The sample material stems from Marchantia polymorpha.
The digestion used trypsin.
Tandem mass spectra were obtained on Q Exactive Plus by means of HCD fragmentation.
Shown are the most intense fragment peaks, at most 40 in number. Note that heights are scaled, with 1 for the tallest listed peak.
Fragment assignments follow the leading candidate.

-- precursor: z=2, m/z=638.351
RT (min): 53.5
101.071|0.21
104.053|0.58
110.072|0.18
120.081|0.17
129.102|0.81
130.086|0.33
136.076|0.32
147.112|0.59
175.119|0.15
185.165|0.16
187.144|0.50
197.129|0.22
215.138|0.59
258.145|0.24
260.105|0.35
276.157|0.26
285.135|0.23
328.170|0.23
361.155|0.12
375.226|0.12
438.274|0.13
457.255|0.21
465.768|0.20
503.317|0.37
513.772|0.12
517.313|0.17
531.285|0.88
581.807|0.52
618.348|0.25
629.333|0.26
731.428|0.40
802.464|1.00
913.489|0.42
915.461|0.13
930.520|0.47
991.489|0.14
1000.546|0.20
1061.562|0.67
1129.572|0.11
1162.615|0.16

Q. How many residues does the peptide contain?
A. Its length is 11 residues.

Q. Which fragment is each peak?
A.
y1 +K: 147.112
y2 +E: 276.157
y3 +V: 375.226
y4 +K: 503.317
y5 +D: 618.348
y6 +L: 731.428
y7 +A: 802.464
y8 +Q: 930.520
y8^2: 465.768
y9 +M: 1061.562
y9^2: 531.285
y10 +T: 1162.615
y10^2: 581.807
b2 +LT: 215.138
b9: 1000.546
y1-H2O: 129.102
y1-NH3: 130.086
y2-H2O: 258.145
y8-NH3: 913.489
y8-NH3^2: 457.255
b2-H2O: 197.129
b3-H2O: 328.170
a2: 187.144
internal MQ: 260.105
internal TMQ: 361.155
immonium Q: 101.071
immonium M: 104.053

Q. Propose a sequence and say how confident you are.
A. LTMQALDKVEK, 99%

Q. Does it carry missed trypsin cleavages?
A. missed=1; after K8.